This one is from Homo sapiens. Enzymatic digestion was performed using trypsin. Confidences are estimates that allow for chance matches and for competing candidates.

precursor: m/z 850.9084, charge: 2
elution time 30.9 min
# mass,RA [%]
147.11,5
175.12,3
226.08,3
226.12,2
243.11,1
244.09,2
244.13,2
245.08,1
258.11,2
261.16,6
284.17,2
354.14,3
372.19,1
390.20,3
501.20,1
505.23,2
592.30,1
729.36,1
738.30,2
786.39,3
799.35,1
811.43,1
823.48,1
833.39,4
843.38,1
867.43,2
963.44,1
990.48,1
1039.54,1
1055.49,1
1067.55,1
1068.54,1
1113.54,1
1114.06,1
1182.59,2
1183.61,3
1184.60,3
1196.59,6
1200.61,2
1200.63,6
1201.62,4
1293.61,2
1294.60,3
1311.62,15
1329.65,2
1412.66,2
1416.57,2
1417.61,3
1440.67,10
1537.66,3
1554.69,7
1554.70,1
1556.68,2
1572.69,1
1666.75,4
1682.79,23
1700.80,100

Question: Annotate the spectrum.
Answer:
147.11,y1
261.16,y2
390.20,y3
505.23,y4
990.48,y8
1200.63,y10
1329.65,y11
729.36,y12++
786.39,y13++
244.09,b2
501.20,b4
867.43,b7
1067.55,b9
1196.59,b10
1311.62,b11
1440.67,b12
1554.70,b13
244.13,y2-NH3
372.19,y3-H2O
1183.61,y10-NH3
592.30,y10-NH3++
226.08,b2-H2O
354.14,b3-H2O
1293.61,b11-H2O
1294.60,b11-NH3
1537.66,b13-NH3
1412.66,a12
1700.80,parent

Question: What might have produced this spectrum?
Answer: ENQEPLRSLEDENK
Probability correct: 99%
Not ruled out: none close

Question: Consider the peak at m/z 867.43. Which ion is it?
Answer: Identity of m/z 867.43: b7 - the first 7 residues (ENQEPLR), charge 1+.